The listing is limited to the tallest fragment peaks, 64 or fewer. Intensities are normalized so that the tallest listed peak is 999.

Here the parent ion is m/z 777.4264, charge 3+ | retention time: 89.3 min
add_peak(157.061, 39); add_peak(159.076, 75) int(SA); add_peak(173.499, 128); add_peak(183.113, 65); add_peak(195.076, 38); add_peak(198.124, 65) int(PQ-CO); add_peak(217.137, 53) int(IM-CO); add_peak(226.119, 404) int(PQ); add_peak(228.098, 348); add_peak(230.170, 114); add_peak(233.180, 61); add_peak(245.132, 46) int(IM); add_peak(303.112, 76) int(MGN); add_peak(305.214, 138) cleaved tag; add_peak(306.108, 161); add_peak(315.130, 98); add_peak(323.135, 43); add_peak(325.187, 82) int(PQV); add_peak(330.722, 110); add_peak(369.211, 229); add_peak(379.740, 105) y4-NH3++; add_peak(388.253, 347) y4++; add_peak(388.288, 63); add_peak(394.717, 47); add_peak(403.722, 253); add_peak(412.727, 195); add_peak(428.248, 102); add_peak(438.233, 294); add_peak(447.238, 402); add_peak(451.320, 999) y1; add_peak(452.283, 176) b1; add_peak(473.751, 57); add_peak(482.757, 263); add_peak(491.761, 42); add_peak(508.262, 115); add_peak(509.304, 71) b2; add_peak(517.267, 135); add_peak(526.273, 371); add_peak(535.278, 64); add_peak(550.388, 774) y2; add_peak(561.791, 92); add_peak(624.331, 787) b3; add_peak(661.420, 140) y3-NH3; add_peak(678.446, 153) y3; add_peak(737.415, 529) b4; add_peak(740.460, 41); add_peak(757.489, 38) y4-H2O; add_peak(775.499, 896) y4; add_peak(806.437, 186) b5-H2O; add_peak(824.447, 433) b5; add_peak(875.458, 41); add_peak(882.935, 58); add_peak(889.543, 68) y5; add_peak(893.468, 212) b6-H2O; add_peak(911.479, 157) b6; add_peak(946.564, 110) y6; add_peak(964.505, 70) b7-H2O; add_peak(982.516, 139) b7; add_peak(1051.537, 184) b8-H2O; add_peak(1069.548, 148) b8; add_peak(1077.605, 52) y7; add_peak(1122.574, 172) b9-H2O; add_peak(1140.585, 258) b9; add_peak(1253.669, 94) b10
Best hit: (+304.21)-FGDLSSASAIMGNPQVK(+304.21) (0.99)
Precursor mass error: -1.0 ppm
Intensity explained: 67%
From protein: Hemoglobin subunit beta-2 (P11517)
Position in protein: 46-62

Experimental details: Origin (species): Rattus norvegicus. Conditions of this sample: material: whole brain. Digested with trypsin. MS2 spectra: HCD, acquired on Orbitrap Fusion.